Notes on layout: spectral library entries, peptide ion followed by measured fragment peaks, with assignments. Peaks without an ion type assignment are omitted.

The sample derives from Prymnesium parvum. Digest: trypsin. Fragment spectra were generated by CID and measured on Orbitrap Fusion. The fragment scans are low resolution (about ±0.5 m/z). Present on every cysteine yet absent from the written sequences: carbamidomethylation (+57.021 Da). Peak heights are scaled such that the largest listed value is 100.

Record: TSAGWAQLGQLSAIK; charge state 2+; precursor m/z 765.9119
242.07 5 b3-H2O
260.35 7 y2
331.19 17 y3
418.29 32 y4
419.22 5 y4 13C
475.22 11 a5
485.25 23 b5-H2O
503.25 16 b5
504.26 5 b5 13C
556.25 18 b6-H2O
557.34 6 b6-H2O 13C
574.21 20 b6
607.94 4 y11 2+
636.36 9 y12 2+
659.46 7 y6
671.90 18 y13 2+
684.33 16 b7-H2O
685.37 9 b7-H2O 13C
702.32 11 b7
716.44 100 y7
717.38 28 y7 13C
757.39 34 precursor-H2O 2+
797.40 18 b8-H2O
815.43 29 b8
816.38 13 b8 13C
829.52 45 y8
957.57 43 y9
958.50 14 y9 13C
1000.57 6 b10
1001.44 5 b10 13C
1028.68 81 y10
1029.61 37 y10 13C
1113.61 19 b11
1114.54 8 b11 13C
1182.56 5 b12-H2O
1196.68 7 y11-H2O
1200.61 19 b12
1201.55 5 b12 13C
1214.82 7 y11
1271.67 17 y12 or b13
1384.85 10 b14
Est. probability: 0.99

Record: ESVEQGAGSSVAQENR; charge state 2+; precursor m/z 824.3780
546.16 30 y4
573.24 35 b5
600.30 41 y5-NH3
602.35 57 y12 2+
612.32 25 b6-H2O
617.31 59 y5
683.39 12 b7-H2O
701.41 51 b7
716.35 31 y6
815.73 67 precursor-H2O 2+
932.48 11 b10
947.47 100 y9
1018.39 21 y10
1075.48 57 y11
1203.52 15 y12
1359.71 30 b14
Est. probability: 0.99